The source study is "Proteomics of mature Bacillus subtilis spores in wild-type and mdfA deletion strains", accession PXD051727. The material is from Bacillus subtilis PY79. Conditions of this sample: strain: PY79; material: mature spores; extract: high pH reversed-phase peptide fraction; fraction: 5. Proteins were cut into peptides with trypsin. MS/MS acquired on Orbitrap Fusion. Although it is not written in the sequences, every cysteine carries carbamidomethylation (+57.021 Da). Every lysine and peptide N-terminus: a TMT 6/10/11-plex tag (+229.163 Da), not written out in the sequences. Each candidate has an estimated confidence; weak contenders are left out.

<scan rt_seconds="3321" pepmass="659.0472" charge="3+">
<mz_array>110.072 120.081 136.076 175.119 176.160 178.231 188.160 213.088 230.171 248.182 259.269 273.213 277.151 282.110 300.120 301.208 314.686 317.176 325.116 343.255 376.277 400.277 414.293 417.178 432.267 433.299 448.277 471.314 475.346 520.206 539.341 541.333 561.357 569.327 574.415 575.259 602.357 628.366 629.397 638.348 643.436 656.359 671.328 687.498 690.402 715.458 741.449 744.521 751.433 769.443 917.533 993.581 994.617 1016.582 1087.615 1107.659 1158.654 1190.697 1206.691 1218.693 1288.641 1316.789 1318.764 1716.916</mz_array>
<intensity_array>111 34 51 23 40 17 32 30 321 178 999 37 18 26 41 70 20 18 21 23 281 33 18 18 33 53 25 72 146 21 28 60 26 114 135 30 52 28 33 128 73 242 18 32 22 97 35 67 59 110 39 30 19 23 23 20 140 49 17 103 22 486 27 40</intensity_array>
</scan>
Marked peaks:
110.072  H immonium
136.076  Y immonium
230.171  whole tag
282.110  internal PDS-H2O
300.120  internal PDS
376.277  y1
432.267  b2
475.346  y2
520.206  internal PDSYG
541.333  a3
569.327  b3
574.415  y3
628.366  a4
638.348  b4-H2O
656.359  b4
687.498  y4
741.449  a5
744.521  y5
751.433  b5-H2O
769.443  b5
994.617  y7
1206.691  y9
1288.641  b10
Proposed peptide: TTHSIPDSYGIVVK [secure, 99%]
Mods: only the fixed ones; Calculated mass: 1974.1192 Da; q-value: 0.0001; Source protein: Ribonuclease J1 (rnjA, Q45493); Residues: 140-153; Species: Bacillus subtilis; Measured neutral mass: 1974.120 Da